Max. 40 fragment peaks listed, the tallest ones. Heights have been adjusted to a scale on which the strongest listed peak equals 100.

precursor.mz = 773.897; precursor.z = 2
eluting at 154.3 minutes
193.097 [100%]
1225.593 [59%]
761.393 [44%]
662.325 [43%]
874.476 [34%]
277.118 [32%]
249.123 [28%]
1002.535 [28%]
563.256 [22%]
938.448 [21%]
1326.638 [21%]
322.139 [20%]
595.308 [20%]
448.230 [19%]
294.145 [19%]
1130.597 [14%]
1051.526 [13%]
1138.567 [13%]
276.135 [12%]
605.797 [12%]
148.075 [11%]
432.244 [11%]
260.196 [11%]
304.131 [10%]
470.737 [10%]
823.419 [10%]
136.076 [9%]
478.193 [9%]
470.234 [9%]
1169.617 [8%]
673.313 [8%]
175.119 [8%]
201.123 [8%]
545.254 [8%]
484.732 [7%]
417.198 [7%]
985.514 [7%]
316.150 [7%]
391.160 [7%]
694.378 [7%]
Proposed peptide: LSDTQQLVVDSWR
Posterior probability: 99%
PTMs: none; Explained intensity: 34%; Bond coverage: 10 of 12; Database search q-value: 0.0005; Measured neutral mass: 1545.779 Da; Cleavage: one end was not made by the enzyme; Order not shown by the fragments: L1-S2, S11-W12
Labelled peaks:
y1: 175.119
b2: 201.123
b3: 316.150
b4: 417.198
y3: 448.230
b5: 545.254
y4: 563.256
y5: 662.325
b6: 673.313
y6: 761.393
y7: 874.476
y8-NH3: 985.514
y8: 1002.535
y9: 1130.597

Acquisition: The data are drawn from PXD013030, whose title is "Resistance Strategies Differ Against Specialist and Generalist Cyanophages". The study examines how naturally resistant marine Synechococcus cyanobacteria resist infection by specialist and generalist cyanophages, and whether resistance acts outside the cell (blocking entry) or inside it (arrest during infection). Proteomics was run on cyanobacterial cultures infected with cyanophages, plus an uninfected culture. Sample details: organism: Synechococcus; treatment: cyanophage infection. The digestion used trypsin. The fragmentation method was HCD, and the measurements were made on Q Exactive.